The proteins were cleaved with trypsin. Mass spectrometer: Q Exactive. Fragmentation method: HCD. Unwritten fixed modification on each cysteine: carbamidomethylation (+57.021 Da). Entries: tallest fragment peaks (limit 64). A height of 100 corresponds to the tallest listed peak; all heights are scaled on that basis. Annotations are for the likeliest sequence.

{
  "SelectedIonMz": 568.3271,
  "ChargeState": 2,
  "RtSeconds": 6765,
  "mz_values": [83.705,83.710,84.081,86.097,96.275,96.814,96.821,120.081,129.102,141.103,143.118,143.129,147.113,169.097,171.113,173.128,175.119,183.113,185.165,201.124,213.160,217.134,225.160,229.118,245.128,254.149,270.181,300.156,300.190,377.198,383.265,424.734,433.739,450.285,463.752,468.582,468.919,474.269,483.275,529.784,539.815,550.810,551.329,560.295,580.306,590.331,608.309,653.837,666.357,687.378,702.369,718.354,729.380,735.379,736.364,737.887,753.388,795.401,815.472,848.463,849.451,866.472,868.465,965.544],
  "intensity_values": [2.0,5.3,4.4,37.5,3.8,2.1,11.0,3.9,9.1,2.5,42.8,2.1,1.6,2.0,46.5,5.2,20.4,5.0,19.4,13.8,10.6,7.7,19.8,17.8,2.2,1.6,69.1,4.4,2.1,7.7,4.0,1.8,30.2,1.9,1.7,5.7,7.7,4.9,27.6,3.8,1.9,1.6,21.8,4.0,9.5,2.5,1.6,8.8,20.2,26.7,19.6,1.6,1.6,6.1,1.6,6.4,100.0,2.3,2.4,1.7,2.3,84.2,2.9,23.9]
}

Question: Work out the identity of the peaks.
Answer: 175.119 -> y1; 450.285 -> y3; 551.329 -> y4; 666.357 -> y5; 753.388 -> y6; 377.198 -> y6++; 866.472 -> y7; 433.739 -> y7++; 965.544 -> y8; 483.275 -> y8++; 539.815 -> y9++; 171.113 -> b2; 270.181 -> b3; 383.265 -> b4; 735.379 -> y6-H2O; 736.364 -> y6-NH3; 848.463 -> y7-H2O; 849.451 -> y7-NH3; 424.734 -> y7-H2O++; 474.269 -> y8-H2O++; 143.118 -> a2; 173.128 -> internal LS-CO; 183.113 -> internal LS-H2O; 185.165 -> internal LV-CO; 201.124 -> internal LS; 213.160 -> internal LV; 300.190 -> internal VLS; 84.081 -> imm. K-NH3; 86.097 -> imm. L/I; 120.081 -> imm. F

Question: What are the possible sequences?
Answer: GLVLSDTFKR - very strong

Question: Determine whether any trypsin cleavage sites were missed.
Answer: missed=1; after K9.

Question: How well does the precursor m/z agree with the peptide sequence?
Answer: Taking 568.3271 as the calculated m/z, the error equals -0.1 ppm.

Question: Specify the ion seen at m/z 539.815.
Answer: It is y9++ at m/z 539.815: the last 9 residues (LVLSDTFKR), charge 2+.